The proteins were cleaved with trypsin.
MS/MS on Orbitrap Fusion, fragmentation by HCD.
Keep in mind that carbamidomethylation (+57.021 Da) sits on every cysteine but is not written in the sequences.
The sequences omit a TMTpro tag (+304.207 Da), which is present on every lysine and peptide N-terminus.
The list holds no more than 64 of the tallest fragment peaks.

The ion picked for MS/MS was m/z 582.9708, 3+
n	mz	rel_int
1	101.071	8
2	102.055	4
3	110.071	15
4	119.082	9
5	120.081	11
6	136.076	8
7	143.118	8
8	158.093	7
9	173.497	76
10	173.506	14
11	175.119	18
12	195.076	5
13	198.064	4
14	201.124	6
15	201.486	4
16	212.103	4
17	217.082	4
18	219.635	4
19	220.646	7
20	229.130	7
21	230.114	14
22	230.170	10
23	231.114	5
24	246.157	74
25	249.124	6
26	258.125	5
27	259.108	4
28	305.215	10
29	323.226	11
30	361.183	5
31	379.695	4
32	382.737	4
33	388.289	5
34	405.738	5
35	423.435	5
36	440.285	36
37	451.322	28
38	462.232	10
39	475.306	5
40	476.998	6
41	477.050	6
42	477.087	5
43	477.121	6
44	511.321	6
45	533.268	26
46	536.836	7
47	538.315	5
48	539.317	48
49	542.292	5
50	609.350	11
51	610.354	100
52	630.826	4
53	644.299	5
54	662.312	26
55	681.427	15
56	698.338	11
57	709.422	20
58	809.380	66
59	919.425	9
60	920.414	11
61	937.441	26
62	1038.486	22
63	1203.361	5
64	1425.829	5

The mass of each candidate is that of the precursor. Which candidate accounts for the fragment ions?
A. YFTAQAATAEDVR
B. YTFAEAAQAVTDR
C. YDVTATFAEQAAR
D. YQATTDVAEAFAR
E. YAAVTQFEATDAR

Best fit: E
The b and y ions that match come to 1 for A, 1 for B, 3 for C, 2 for D and 12 for E.

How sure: very strong
Identified fragments: [(175.12, "y1"), (246.16, "y2"), (361.18, "y3"), (462.23, "y4"), (533.27, "y5"), (662.31, "y6"), (809.38, "y7"), (937.44, "y8"), (1038.49, "y9"), (539.32, "b2"), (610.35, "b3"), (709.42, "b4"), (158.09, "y1-17"), (229.13, "y2-17"), (644.30, "y6-18"), (919.43, "y8-18"), (920.41, "y8-17"), (440.29, "a1"), (511.32, "a2"), (681.43, "a4"), (201.12, "int. VT"), (212.10, "int. TQ-18"), (217.08, "int. TD"), (230.11, "int. TQ"), (101.07, "imm. Q"), (102.06, "imm. E"), (120.08, "imm. F"), (136.08, "imm. Y"), (305.22, "whole tag")]